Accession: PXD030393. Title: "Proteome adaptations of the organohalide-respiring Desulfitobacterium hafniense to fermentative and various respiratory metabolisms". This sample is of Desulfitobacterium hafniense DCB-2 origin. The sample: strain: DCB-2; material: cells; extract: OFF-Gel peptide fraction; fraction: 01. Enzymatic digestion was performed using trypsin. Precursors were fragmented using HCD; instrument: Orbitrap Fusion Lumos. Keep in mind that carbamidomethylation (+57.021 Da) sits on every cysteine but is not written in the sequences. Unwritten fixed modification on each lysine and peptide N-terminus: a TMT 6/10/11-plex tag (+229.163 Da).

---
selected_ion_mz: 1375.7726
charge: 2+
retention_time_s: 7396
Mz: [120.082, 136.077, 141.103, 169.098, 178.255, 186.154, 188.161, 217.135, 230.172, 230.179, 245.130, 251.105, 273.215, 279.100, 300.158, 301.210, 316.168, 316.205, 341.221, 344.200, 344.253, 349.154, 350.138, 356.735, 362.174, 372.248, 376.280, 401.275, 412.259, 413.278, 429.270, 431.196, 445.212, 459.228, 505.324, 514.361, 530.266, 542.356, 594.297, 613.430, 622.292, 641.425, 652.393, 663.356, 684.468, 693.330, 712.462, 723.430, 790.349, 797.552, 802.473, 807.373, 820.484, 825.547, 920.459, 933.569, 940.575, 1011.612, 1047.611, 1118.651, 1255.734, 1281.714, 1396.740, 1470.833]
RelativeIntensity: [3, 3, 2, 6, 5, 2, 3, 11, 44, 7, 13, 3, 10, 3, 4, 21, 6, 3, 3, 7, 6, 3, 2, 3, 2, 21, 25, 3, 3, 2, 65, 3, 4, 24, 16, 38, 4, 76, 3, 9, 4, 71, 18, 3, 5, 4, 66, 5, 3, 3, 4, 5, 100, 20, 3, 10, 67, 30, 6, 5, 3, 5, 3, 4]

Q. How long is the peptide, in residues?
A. 22 residues.

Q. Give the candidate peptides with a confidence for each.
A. AAGIVAIDAPFVDYANIPAFEK
Match confidence: 0.99
Not ruled out: -

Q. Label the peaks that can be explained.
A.
* 376.28 = y1
* 505.32 = y2
* 652.39 = y3
* 723.43 = y4
* 820.48 = y5
* 933.57 = y6
* 1047.61 = y7
* 1118.65 = y8
* 1281.71 = y9
* 1396.74 = y10
* 301.21 = b1
* 372.25 = b2
* 429.27 = b3
* 542.36 = b4
* 641.43 = b5
* 712.46 = b6
* 825.55 = b7
* 940.58 = b8
* 1011.61 = b9
* 1255.73 = b11
* 802.47 = y5-H2O
* 273.22 = a1
* 344.25 = a2
* 401.28 = a3
* 514.36 = a4
* 613.43 = a5
* 684.47 = a6
* 797.55 = a7
* 141.10 = int. AP-CO
* 169.10 = int. AP
* 217.14 = int. PF-CO
* 245.13 = int. PF
* 251.11 = int. DY-CO
* 279.10 = int. DY
* 300.16 = int. AID
* 316.17 = int. APF
* 341.22 = int. AGIV
* 344.20 = int. PFV
* 349.15 = int. YAN
* 350.14 = int. DYA
* 362.17 = int. FVD
* 431.20 = int. DAPF
* 445.21 = int. PAFE
* 459.23 = int. PFVD
* 622.29 = int. PFVDY
* 693.33 = int. PFVDYA
* 120.08 = immonium F
* 136.08 = immonium Y
* 230.17 = whole tag

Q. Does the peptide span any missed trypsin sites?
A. No, none.